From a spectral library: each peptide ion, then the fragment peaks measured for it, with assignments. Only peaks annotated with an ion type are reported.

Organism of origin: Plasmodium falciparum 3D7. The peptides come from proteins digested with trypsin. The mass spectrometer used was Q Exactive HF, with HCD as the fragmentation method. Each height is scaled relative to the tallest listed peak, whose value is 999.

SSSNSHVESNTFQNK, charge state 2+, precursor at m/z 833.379
120.081	577	imm(F)
129.103	999	y(1)-H2O
130.087	270	y(1)-NH3
147.113	431	y(1)
175.071	125	b(2)
243.109	218	int. QN
244.093	231	b(3)-H2O
244.130	232	y(2)-NH3
261.155	993	y(2)
371.204	404	y(3)-H2O
372.187	527	y(3)-NH3
389.213	356	y(3)
536.280	226	y(4)
572.240	527	a(6)
582.224	376	b(6)-H2O
600.237	788	b(6)
602.291	235	y(10)++
671.310	192	a(7)
681.290	252	b(7)-H2O
699.310	738	b(7)
751.365	217	y(6)
828.348	603	b(8)
838.404	349	y(7)
967.452	681	y(8)
1049.491	185	y(9)-NH3
1066.509	565	y(9)
1130.472	255	b(11)
1203.569	243	y(10)
1259.523	217	b(12)-H2O
1277.536	214	b(12)
1405.593	186	b(13)
Match probability: 99%

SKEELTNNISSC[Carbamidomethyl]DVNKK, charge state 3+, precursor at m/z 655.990
147.113	686	y(1)
198.124	126	b(2)-H2O
216.134	258	b(2)
275.208	94	y(2)
389.250	206	y(3)
458.720	113	b(8)++
474.214	86	b(4)
488.318	134	y(4)
587.306	158	b(5)
603.345	135	y(5)
850.413	335	y(7)
916.435	301	b(8)
937.440	999	y(8)
Match probability: 99%